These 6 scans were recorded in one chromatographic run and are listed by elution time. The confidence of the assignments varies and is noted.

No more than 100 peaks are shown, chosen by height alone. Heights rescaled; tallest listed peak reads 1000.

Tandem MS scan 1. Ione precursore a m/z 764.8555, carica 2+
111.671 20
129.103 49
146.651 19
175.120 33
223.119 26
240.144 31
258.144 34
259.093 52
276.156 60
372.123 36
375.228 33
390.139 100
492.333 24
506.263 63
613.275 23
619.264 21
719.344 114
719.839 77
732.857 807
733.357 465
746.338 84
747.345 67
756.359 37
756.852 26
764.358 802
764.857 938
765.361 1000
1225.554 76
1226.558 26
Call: M[Oxidation]RPFANGQGSYER
ID confidence: 0.60
Not ruled out: nothing close
Observed mass: 1527.696 Da
What each peak is: y1 (175.120), b2-64 (240.144), b11^2 (613.275), precursor-64^2 (732.857), precursor-64^2 isotope (733.357), precursor^2 (764.857), precursor^2 isotope (765.361), b11 (1225.554), b11 isotope (1226.558)

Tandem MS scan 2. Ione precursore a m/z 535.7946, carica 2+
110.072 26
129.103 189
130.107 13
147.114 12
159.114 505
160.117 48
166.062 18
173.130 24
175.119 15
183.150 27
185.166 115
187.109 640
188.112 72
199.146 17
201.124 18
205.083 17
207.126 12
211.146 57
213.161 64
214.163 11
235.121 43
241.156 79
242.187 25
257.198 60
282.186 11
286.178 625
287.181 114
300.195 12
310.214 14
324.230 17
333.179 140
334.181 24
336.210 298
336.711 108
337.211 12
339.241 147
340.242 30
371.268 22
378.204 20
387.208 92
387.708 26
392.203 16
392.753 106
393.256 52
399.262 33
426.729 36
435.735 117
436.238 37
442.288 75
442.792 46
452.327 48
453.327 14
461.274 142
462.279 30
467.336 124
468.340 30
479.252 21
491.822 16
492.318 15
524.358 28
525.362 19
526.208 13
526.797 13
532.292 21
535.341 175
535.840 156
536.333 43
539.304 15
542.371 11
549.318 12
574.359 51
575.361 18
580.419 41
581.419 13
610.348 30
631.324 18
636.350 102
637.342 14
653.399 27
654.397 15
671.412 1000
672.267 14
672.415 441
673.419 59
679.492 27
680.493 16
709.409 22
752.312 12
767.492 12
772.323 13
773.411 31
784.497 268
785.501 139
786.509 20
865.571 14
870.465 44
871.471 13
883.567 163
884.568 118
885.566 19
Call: ISPHSVFQR
ID confidence: 0.90
Not ruled out: nothing close
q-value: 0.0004
Observed mass: 1069.575 Da
Stretches of unproven order: V6-Q8
What each peak is: Imm-H (110.072), a2 (173.130), y1 (175.119), b2 (201.124), y6-18^2 (378.204), y6^2 (387.208), y6^2 isotope (387.708), y7-18^2 (426.729), y7^2 (435.735), y7^2 isotope (436.238), y8^2 (479.252), y4-17 (532.292), y4 (549.318), y5 (636.350), y6 (773.411), y7 (870.465), y7 isotope (871.471)
Probable second peptide in the scan: SVVLPLKKGE [z=2] - b2 (187.109), y2 (205.083), b3 (286.178), y3 (333.179), b4 (399.262), y4 (461.274), y5 (574.359), y6 (671.412), y7 (784.497), y8 (883.567)

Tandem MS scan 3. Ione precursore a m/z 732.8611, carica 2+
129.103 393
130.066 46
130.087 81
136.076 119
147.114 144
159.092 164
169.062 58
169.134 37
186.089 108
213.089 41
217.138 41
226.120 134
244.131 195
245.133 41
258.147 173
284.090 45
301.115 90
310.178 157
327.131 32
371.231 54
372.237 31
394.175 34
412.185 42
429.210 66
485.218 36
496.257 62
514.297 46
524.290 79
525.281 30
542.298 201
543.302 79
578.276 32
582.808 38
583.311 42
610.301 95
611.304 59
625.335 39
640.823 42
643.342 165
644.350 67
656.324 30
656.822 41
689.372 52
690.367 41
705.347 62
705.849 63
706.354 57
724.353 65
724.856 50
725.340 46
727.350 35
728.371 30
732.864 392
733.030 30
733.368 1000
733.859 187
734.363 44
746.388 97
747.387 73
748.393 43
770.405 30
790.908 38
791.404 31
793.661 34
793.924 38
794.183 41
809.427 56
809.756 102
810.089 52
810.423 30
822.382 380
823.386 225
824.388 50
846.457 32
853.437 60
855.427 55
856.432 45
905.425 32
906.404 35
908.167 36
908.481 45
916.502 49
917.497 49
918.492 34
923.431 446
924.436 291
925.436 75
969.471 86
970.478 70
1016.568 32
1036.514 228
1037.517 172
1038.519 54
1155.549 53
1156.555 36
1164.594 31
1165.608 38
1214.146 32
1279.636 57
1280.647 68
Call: GQDKITPDNWYK
ID confidence: 0.99
Not ruled out: nothing close
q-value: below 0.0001
Observed mass: 1463.708 Da
Stretches of unproven order: G1-Q2
What each peak is: y1-18 (129.103), y1-17 (130.087), Imm-Y (136.076), y1 (147.114), Imm-W (159.092), b2-17 (169.062), b2 (186.089), int. PD (213.089), int. DK (244.131), int. DK isotope (245.133), b3-17 (284.090), b3 (301.115), y2 (310.178), int. PDN (327.131), b4-17 (412.185), b4 (429.210), y3 (496.257), a5 (514.297), b5-18 (524.290), b5 (542.298), b5 isotope (543.302), b10^2 (578.276), y9^2 (582.808), y9^2 isotope (583.311), y4 (610.301), y4 isotope (611.304), b6-18 (625.335), b6 (643.342), b6 isotope (644.350), precursor-17^2 (724.353), precursor-17^2 isotope (724.856), y5 (725.340), precursor^2 (732.864), y6 (822.382), y6 isotope (823.386), y6 2nd isotope (824.388), b8 (855.427), b8 isotope (856.432), y7-18 (905.425), y7-17 (906.404), y7 (923.431), y7 isotope (924.436), y7 2nd isotope (925.436), b9 (969.471), b9 isotope (970.478), y8 (1036.514), y8 isotope (1037.517), y8 2nd isotope (1038.519), b10 (1155.549), b10 isotope (1156.555), y9 (1164.594), y9 isotope (1165.608), y10 (1279.636), y10 isotope (1280.647)
Probable second peptide in the scan: SGIIMPDTAKEKPQEGEVVAVGPGKMEK [z=4] - b3 (258.147), b4 (371.231), y6 (689.372), y7 (746.388), y9 (916.502)

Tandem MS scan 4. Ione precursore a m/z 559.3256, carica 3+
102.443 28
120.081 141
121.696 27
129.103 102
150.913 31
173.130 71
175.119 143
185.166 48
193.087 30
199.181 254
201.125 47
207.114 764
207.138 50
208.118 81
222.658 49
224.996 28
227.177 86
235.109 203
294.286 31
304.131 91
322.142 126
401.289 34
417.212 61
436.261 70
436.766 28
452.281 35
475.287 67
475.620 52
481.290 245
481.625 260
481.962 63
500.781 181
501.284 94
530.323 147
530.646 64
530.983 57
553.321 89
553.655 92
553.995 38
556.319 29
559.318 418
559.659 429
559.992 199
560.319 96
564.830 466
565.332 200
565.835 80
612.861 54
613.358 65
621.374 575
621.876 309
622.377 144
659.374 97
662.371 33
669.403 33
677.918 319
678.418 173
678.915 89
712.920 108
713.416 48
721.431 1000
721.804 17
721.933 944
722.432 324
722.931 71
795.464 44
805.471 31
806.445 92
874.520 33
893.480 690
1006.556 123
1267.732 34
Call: SFSLLKEIQGELRR
ID confidence: 0.99
Not ruled out: nothing close
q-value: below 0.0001
Observed mass: 1674.955 Da
Stretches of unproven order: S1-F2, I8-E11, L12-R13
What each peak is: Imm-F (120.081), int. SL-28 (173.130), y1 (175.119), int. LL-28 (199.181), int. SL (201.125), a2 (207.114), a2 isotope (208.118), y3^2 (222.658), int. LL (227.177), b2 (235.109), b3-18 (304.131), b3 (322.142), b4-18 (417.212), y7^2 (436.261), y7^2 isotope (436.766), y11^3 (452.281), y12^3 (481.290), y12^3 isotope (481.625), y12^3 2nd isotope (481.962), y8^2 (500.781), y8^2 isotope (501.284), precursor-18^3 (553.321), precursor-18^3 isotope (553.655), y4-17 (556.319), y9^2 (564.830), y9^2 isotope (565.332), y9^2 2nd isotope (565.835), y10-17^2 (612.861), y10-17^2 isotope (613.358), y10^2 (621.374), y10^2 isotope (621.876), y10^2 2nd isotope (622.377), b6-17 (659.374), y11-17^2 (669.403), y11^2 (677.918), y11^2 isotope (678.418), y11^2 2nd isotope (678.915), y12-17^2 (712.920), y12-17^2 isotope (713.416), y12^2 (721.431), y12^2 isotope (721.933), y12^2 2nd isotope (722.432), y12^2 3rd isotope (722.931)

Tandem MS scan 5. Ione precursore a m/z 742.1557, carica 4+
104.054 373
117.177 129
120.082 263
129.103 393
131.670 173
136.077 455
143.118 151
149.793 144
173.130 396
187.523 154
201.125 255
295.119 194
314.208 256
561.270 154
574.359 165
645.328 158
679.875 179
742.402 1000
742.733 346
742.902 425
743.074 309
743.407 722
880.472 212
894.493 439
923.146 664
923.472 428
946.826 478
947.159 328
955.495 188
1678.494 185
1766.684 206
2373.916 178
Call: TVIIGDPKSEKSDELFQALGTFVETLK
ID confidence: 0.60
Not ruled out: nothing close
Observed mass: 2964.594 Da
What each peak is: Imm-F (120.082), y1-18 (129.103), a2 (173.130), b2 (201.125), b3 (314.208), b16^2 (880.472), y8 (894.493)

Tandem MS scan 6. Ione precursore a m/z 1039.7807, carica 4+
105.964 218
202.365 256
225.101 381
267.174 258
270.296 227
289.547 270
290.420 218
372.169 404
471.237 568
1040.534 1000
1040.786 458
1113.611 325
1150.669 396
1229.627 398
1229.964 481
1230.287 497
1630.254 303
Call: SHFVPDNIEVNQGDHVDLYLTNIEQQPNITHGLAISK
ID confidence: 0.60
Not ruled out: nothing close
Observed mass: 4155.094 Da
What each peak is: b2 (225.101), b3 (372.169), b4 (471.237), y11 (1150.669)

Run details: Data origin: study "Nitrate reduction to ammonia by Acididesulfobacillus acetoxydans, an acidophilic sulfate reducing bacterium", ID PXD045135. The sample was sourced from Acididesulfobacillus acetoxydans. Recorded for this sample: strain: DSM 29876; material: cells; medium: anoxic basal medium with glycerol and yeast extract; time: mid-exponential phase; treatment: nitrate as electron acceptor (20 mM nitrate). Digestion of the proteins employed trypsin. Setup: Orbitrap Exploris 480, HCD.